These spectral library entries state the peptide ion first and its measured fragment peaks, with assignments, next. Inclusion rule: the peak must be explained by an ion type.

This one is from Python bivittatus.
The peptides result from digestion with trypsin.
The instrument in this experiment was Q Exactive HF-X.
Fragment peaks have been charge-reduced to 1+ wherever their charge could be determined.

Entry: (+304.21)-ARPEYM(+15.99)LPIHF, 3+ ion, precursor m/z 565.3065
#1 110.072;999 imm(H)
#2 120.081;97 imm(F)
#3 136.076;41 imm(Y)
#4 166.086;11 y1
#5 183.149;62 LP-CO internal
#6 211.144;10 LP internal
#7 227.103;10 PE internal
#8 251.150;11 IH internal
#9 285.135;74 y2-H2O
#10 303.145;220 y2
#11 305.214;35 tag ion
#12 376.251;16 b1
#13 513.283;12 y4
#14 515.327;18 b2-NH3
#15 532.353;19 b2
#16 741.422;17 b4-NH3
#17 758.448;34 b4
#18 893.515;103 a5
#19 921.510;93 b5
#20 1004.547;82 b6-CH4SO
#21 1068.546;231 b6
#22 1117.631;279 b7-CH4SO
#23 1153.635;220 a7
#24 1181.630;275 b7
#25 1214.684;288 b8-CH4SO
#26 1278.682;185 b8
#27 1327.768;162 b9-CH4SO
Confidence: secure, 99%

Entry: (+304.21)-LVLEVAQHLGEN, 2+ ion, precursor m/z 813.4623
#1 110.072;999 imm(H)
#2 171.113;37 VA internal
#3 200.103;21 AQ internal
#4 223.155;69 HL-CO internal
#5 244.093;23 y2-H2O
#6 251.150;144 HL internal
#7 266.125;33 QH internal
#8 300.155;38 EVA internal
#9 305.214;104 tag ion
#10 308.172;45 HLG internal
#11 337.161;41 AQH internal
#12 390.304;66 a1
#13 418.299;246 b1
#14 432.209;31 y4
#15 437.214;44 HLGE internal
#16 517.367;208 b2
#17 552.241;40 y5-NH3
#18 569.268;155 y5
#19 630.451;175 b3
#20 731.498;25 a4
#21 759.493;645 b4
#22 768.363;28 y7
#23 804.957;27 precursor-NH3²⁺
#24 858.562;291 b5
#25 929.599;156 b6
#26 1057.658;563 b7
#27 1176.704;43 b8-H2O
Confidence: secure, 99%